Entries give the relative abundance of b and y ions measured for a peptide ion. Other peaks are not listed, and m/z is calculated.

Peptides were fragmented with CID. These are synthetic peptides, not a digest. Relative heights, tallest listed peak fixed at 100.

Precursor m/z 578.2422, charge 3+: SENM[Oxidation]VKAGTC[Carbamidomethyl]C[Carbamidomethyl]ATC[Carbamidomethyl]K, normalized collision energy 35
204.599 <2> y3²⁺
217.082 <7> b2
240.118 <2> y4²⁺
307.143 <3> y2
320.133 <2> y5²⁺
331.125 <2> b3
353.165 <1> b6²⁺
400.148 <5> y6²⁺
408.191 <6> y3
417.195 <1> b8²⁺
450.672 <3> y7²⁺
467.719 <5> b9²⁺
478.160 <6> b4
479.183 <10> y8²⁺
479.228 <10> y4
514.702 <11> y9²⁺
547.734 <18> b10²⁺
577.229 <1> b5
578.749 <1> y10²⁺
627.749 <3> b11²⁺
628.283 <24> y11²⁺
639.259 <11> y5
663.268 <4> b12²⁺
701.801 <9> y12²⁺
705.324 <6> b6
713.792 <7> b13²⁺
758.822 <100> y13²⁺
776.361 <5> b7
793.807 <11> b14²⁺
799.290 <6> y6
823.344 <2> y14²⁺
833.382 <1> b8
900.337 <1> y7
934.430 <2> b9
957.359 <2> y8
1028.396 <3> y9
1094.460 <1> b10
1156.491 <1> y10
1255.559 <1> y11

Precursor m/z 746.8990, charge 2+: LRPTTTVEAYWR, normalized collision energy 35
270.192 <12> b2
335.698 <1> b6²⁺
361.198 <2> y2
367.245 <1> b3
385.232 <1> b7²⁺
412.208 <1> y6²⁺
449.753 <2> b8²⁺
468.293 <2> b4
485.272 <3> b9²⁺
513.256 <1> y8²⁺
524.262 <4> y3
569.341 <3> b5
595.299 <36> y4
612.306 <9> y10²⁺
659.843 <5> b11²⁺
670.388 <2> b6
690.357 <10> y11²⁺
769.457 <4> b7
823.410 <6> y6
898.499 <32> b8
924.457 <8> y7
969.536 <11> b9
1025.505 <10> y8
1126.553 <4> y9
1132.600 <19> b10
1223.605 <100> y10
1318.679 <11> b11

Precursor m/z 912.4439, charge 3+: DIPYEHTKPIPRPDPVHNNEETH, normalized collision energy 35
257.124 <1> y2
258.108 <1> y4²⁺
326.171 <1> b3
372.151 <1> y6²⁺
378.172 <1> b6²⁺
386.167 <1> y3
428.695 <1> b7²⁺
440.681 <1> y7²⁺
489.234 <1> b4
490.215 <1> y8²⁺
492.743 <1> b8²⁺
515.210 <1> y4
538.741 <2> y9²⁺
541.269 <1> b9²⁺
596.255 <1> y10²⁺
618.277 <2> b5
629.253 <3> y5
644.781 <1> y11²⁺
646.338 <1> b11²⁺
724.388 <4> b12²⁺
743.295 <6> y6
755.336 <4> b6
771.358 <11> y13²⁺
772.915 <18> b13²⁺
827.900 <2> y14²⁺
830.428 <79> b14²⁺
856.384 <6> b7
876.427 <34> y15²⁺
880.354 <7> y7
928.489 <5> b16²⁺
940.474 <15> y16²⁺
979.423 <1> y8
984.479 <6> b8
990.998 <9> y17²⁺
997.018 <9> b17²⁺
1054.040 <2> b18²⁺
1059.527 <32> y18²⁺
1076.476 <100> y9
1081.531 <1> b9
1111.061 <3> b19²⁺
1124.049 <6> y19²⁺
1175.582 <7> b20²⁺
1191.503 <1> y10
1194.615 <4> b10
1205.580 <7> y20²⁺
1240.104 <24> b21²⁺
1254.107 <27> y21²⁺
1288.555 <2> y11
1290.628 <18> b22²⁺
1291.668 <11> b11
1444.656 <1> y12
1447.769 <1> b12
1541.709 <1> y13
1544.822 <1> b13
1654.793 <1> y14
1659.849 <3> b14
1751.846 <1> y15
1756.902 <1> b15
1855.970 <1> b16
1879.941 <1> y16
1980.989 <1> y17

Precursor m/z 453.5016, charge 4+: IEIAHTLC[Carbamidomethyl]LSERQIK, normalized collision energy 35
147.113 <1> y1
182.124 <1> y4³⁺
225.138 <1> y5³⁺
243.134 <11> b2
254.149 <1> y6³⁺
260.197 <1> y2
272.682 <1> y4²⁺
282.661 <1> b5²⁺
291.843 <1> y7³⁺
333.184 <1> b6²⁺
337.203 <1> y5²⁺
345.187 <1> y8³⁺
356.218 <1> b3
380.719 <1> y6²⁺
382.882 <1> y9³⁺
388.255 <1> y3
389.727 <1> b7²⁺
416.564 <2> y10³⁺
427.255 <1> b4
437.261 <1> y7²⁺
462.250 <9> y11³⁺
475.250 <1> b12³⁺
485.929 <4> y12³⁺
517.936 <49> b13³⁺
523.624 <100> y13³⁺
526.284 <1> b9²⁺
544.357 <1> y4
564.314 <1> b5
566.638 <50> y14³⁺
569.800 <1> b10²⁺
573.819 <3> y9²⁺
624.342 <6> y10²⁺
634.321 <1> b11²⁺
665.362 <1> b6
673.399 <1> y5
692.872 <2> y11²⁺
712.372 <1> b12²⁺
728.390 <3> y12²⁺
760.431 <1> y6
776.401 <1> b13²⁺
778.446 <1> b7
849.454 <1> y14²⁺
873.515 <1> y7
938.476 <1> b8
1033.546 <1> y8
1146.630 <1> y9
1247.678 <1> y10

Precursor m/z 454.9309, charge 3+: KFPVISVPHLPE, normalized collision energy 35
148.060 <1> y1
187.115 <1> b3²⁺
245.113 <11> y2
248.132 <1> y4²⁺
276.171 <1> b2
293.192 <3> b5²⁺
296.658 <6> y5²⁺
336.708 <8> b6²⁺
346.192 <4> y6²⁺
358.197 <2> y3
373.223 <1> b3
386.242 <10> b7²⁺
389.708 <16> y7²⁺
434.768 <1> b8²⁺
446.250 <9> y8²⁺
472.292 <14> b4
495.256 <1> y4
503.298 <1> b9²⁺
559.840 <7> b10²⁺
585.376 <10> b5
592.309 <100> y5
608.366 <6> b11²⁺
617.845 <1> y11²⁺
672.408 <10> b6
691.377 <4> y6
771.476 <3> b7
778.409 <12> y7
891.493 <1> y8
990.562 <1> y9
1005.588 <1> b9
1118.672 <1> b10

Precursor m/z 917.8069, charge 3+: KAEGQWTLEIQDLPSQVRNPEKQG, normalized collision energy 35
279.648 <1> y5²⁺
329.182 <4> b3
332.193 <6> y3
386.203 <3> b4
401.198 <1> b7²⁺
414.720 <2> y7²⁺
457.740 <3> b8²⁺
461.235 <3> y4
514.262 <8> b5
522.261 <3> b9²⁺
528.283 <2> y9²⁺
558.288 <13> y5
571.799 <4> y10²⁺
578.803 <3> b10²⁺
620.326 <46> y11²⁺
672.331 <8> y6
676.868 <100> y12²⁺
700.341 <28> b6
700.346 <28> b12²⁺
734.381 <10> y13²⁺
756.888 <5> b13²⁺
798.410 <10> y14²⁺
801.389 <14> b7
805.415 <3> b14²⁺
828.432 <25> y7
854.952 <22> y15²⁺
919.474 <1> y16²⁺
927.501 <13> y8
962.494 <2> b17²⁺
976.016 <19> y17²⁺
1026.540 <40> y18²⁺
1040.545 <16> b18²⁺
1043.516 <41> b9
1055.559 <6> y9
1097.566 <43> b19²⁺
1119.579 <48> y19²⁺
1142.591 <13> y10
1146.093 <3> b20²⁺
1156.600 <28> b10
1183.609 <8> y20²⁺
1210.614 <51> b21²⁺
1212.119 <51> y21²⁺
1239.644 <98> y11
1274.661 <82> b22²⁺
1276.641 <39> y22²⁺
1284.658 <8> b11
1312.159 <51> y23²⁺
1338.691 <1> b23²⁺
1352.728 <13> y12
1399.685 <58> b12
1467.755 <7> y13
1512.769 <26> b13
1595.814 <3> y14
1609.822 <1> b14
1696.854 <1> b15
1708.898 <2> y15
1824.913 <1> b16
1837.940 <1> y16
1923.981 <1> b17
1951.024 <1> y17

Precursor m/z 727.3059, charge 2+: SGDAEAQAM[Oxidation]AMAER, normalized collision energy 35
260.088 <7> b3
304.162 <11> y2
331.125 <11> b4
375.199 <48> y3
398.178 <3> y7²⁺
460.167 <19> b5
462.207 <7> y8²⁺
506.239 <35> y4
531.205 <29> b6
562.247 <13> y10²⁺
577.276 <47> y5
597.766 <17> y11²⁺
655.279 <10> y12²⁺
659.263 <37> b7
730.300 <1> b8
795.349 <95> y7
877.336 <24> b9
923.407 <71> y8
948.373 <16> b10
994.444 <100> y9
1079.413 <38> b11
1123.487 <17> y10
1150.450 <10> b12
1194.524 <3> y11
1279.493 <24> b13
1309.551 <1> y12
1366.573 <1> y13

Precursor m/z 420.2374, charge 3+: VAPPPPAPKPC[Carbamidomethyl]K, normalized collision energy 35
147.113 <1> y1
154.075 <1> y2²⁺
171.113 <9> b2
268.166 <1> b3
307.143 <1> y2
315.176 <1> y5²⁺
399.221 <1> y7²⁺
404.196 <1> y3
428.258 <1> b9²⁺
447.747 <1> y8²⁺
462.271 <1> b5
496.273 <7> y9²⁺
544.800 <100> y10²⁺
556.800 <1> b11²⁺
559.324 <1> b6
580.318 <1> y11²⁺
629.344 <1> y5
630.361 <1> b7
855.509 <1> b9

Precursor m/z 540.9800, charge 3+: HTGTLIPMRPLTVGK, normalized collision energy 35
152.105 <1> y3²⁺
199.095 <7> b4²⁺
204.134 <15> y2
239.114 <29> b2
259.171 <3> y5²⁺
296.135 <6> b3
303.203 <9> y3
307.697 <4> y6²⁺
312.179 <9> b6²⁺
360.706 <4> b7²⁺
397.183 <4> b4
404.250 <7> y4
426.226 <13> b8²⁺
451.268 <6> y8²⁺
499.794 <100> y9²⁺
504.276 <29> b9²⁺
510.267 <30> b5
517.334 <25> y5
552.803 <7> b10²⁺
556.336 <6> y10²⁺
609.345 <14> b11²⁺
612.878 <11> y11²⁺
614.387 <17> y6
623.351 <30> b6
659.869 <23> b12²⁺
663.402 <18> y12²⁺
691.913 <87> y13²⁺
720.404 <10> b7
737.914 <44> b14²⁺
742.437 <99> y14²⁺
770.488 <8> y7
851.444 <5> b8
901.529 <2> y8
998.582 <42> y9
1007.545 <2> b9
1104.598 <1> b10
1111.666 <1> y10
1224.750 <1> y11

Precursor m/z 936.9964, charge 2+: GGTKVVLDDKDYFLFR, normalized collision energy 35
322.187 <3> y2
344.193 <3> b4
435.271 <5> y3
443.237 <25> b9²⁺
443.261 <25> b5
507.285 <1> b10²⁺
542.330 <21> b6
552.280 <1> y8²⁺
582.340 <11> y4
609.793 <1> y9²⁺
646.330 <1> b12²⁺
655.414 <20> b7
666.335 <2> y10²⁺
715.869 <3> y11²⁺
719.864 <1> b13²⁺
745.403 <88> y5
765.404 <15> y12²⁺
770.441 <22> b8
776.406 <1> b14²⁺
829.451 <14> y13²⁺
849.940 <2> b15²⁺
860.430 <27> y6
879.975 <10> y14²⁺
885.468 <26> b9
908.486 <3> y15²⁺
988.525 <64> y7
1013.563 <11> b10
1103.552 <72> y8
1128.589 <35> b11
1218.579 <88> y9
1291.653 <7> b12
1331.663 <96> y10
1430.731 <100> y11
1438.721 <5> b13
1529.800 <32> y12
1551.805 <5> b14
1657.895 <1> y13
1698.874 <7> b15